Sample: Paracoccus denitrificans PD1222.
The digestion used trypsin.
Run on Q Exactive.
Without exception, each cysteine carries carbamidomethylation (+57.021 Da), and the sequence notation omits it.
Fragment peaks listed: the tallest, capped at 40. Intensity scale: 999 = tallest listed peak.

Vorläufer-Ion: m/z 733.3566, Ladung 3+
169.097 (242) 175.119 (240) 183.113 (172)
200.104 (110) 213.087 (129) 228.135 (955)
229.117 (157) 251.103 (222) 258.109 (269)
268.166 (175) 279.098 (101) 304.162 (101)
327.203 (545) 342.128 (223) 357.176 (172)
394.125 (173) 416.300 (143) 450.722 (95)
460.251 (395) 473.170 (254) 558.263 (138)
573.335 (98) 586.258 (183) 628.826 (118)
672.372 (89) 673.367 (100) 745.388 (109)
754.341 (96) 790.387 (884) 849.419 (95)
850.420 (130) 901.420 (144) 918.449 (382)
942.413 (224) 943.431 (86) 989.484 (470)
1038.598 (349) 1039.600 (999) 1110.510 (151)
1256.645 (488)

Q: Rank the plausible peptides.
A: GAVEPDEMLPAVAQGCIGVER (prob. 99%)

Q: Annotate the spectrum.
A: 169.10 int PA; 175.12 y1+; 200.10 int AQ; 213.09 int PD; 228.14 b3+; 229.12 int VE; 268.17 int PAV; 304.16 y2+; 342.13 int EPD; 357.18 b4+; 450.72 y8-H2O++; 460.25 y4+; 473.17 int PDEM; 573.34 y5+; 586.26 int PDEML; 628.83 y12++; 790.39 y7+; 901.42 y8-NH3+; 918.45 y8+; 989.48 y9+; 1110.51 b11+; 1256.65 y12+

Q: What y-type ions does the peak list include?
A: y1, y2, y4, y5, y7, y8, y9 and y12.